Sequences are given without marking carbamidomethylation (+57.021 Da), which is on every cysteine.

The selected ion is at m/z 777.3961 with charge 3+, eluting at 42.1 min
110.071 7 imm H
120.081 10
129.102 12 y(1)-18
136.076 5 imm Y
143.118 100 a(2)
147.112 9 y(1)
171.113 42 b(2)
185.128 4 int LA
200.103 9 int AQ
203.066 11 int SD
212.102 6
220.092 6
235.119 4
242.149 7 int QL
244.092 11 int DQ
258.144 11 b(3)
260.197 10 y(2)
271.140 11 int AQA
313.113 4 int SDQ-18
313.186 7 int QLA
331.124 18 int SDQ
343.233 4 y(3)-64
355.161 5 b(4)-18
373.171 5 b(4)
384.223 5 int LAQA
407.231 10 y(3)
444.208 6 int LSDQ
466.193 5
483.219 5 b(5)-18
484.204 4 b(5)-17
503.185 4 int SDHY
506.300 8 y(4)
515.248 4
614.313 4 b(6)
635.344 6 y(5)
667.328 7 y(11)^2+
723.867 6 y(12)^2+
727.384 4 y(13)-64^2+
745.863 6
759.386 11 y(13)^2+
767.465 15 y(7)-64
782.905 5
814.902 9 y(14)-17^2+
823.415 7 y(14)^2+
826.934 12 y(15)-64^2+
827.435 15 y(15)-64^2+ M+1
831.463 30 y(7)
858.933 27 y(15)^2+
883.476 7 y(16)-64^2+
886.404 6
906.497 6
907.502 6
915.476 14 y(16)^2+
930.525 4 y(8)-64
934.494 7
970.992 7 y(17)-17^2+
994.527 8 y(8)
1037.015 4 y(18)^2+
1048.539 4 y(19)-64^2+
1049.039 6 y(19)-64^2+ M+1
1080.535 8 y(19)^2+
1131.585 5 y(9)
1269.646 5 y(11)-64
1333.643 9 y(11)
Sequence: GLSDQLAQAISDHYPVEVM[+15.9949]LK
Conf.: 99%
Modifications: oxidation on M19; Calculated mass: 2329.1624 Da; Mass error: +1.7 ppm; Bond coverage: 17 of 20; Species: Homo sapiens; Precursor neutral mass: 2329.166 Da; Order not shown by the fragments: G1-L2, S11-D12, P15-V16

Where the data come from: Sample species: Homo sapiens. Recorded for this sample: material: urine; clinical group: healthy; extract: protein fraction (ultrafiltration retentate, digested); fraction: fraction 6; method: LC-MS/MS, Q Exactive. Which fragmentation method? HCD.